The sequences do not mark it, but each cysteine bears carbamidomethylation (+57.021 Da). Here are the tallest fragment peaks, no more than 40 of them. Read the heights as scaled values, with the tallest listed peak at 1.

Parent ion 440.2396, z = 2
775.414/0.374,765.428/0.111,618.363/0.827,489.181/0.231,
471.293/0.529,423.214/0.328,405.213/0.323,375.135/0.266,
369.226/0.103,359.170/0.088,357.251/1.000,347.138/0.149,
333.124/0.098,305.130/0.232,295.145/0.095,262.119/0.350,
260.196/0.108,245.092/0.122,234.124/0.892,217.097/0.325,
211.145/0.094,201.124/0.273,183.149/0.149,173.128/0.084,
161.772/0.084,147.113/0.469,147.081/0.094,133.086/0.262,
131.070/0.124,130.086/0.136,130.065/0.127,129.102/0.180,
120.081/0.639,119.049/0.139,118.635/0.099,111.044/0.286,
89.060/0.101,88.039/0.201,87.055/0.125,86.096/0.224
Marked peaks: 86.10: L/I immonium; 87.06: a1; 120.08: F immonium; 129.10: y1-H2O; 130.09: y1-NH3; 147.11: y1; 183.15: PL-CO internal; 211.15: PL internal; 234.12: a2; 245.09: b2-NH3; 260.20: y2; 262.12: b2; 295.15: FF internal; 357.25: y3; 359.17: FNP internal; 471.29: y4; 618.36: y5; 765.43: y6
Hits:
1. NFFNPLK (99%)
Modifications: none
Chemical formula: C43H62N10O10
Calculated monoisotopic mass: 878.4650 Da
Precursor mass error: -0.4 ppm
Matched intensity: 59%
Measured neutral mass: 878.465 Da
Order taken from the database: none

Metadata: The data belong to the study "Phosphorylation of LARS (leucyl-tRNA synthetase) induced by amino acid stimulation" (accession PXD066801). Origin (species): Homo sapiens. The study asks which post-translational modifications leucyl-tRNA synthetase (LARS) acquires when cells are stimulated with amino acids, linked to its lysosomal, mTORC1-activating role. FLAG-tagged LARS expressed in HEK293T cells was affinity-purified after 24 h amino acid starvation or after 1 h amino acid restimulation, and the LARS gel band was analysed for phosphorylation. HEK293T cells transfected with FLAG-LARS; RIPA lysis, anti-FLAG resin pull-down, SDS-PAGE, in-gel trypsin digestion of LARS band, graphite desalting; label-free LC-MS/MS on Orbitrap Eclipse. Experimental condition: strain: HEK293T; material: cells; genotype: overexpression of FLAG-tagged LARS; extract: anti-FLAG affinity purification, in-gel digest of LARS band. The sample was digested using trypsin. Instrument: Orbitrap Eclipse.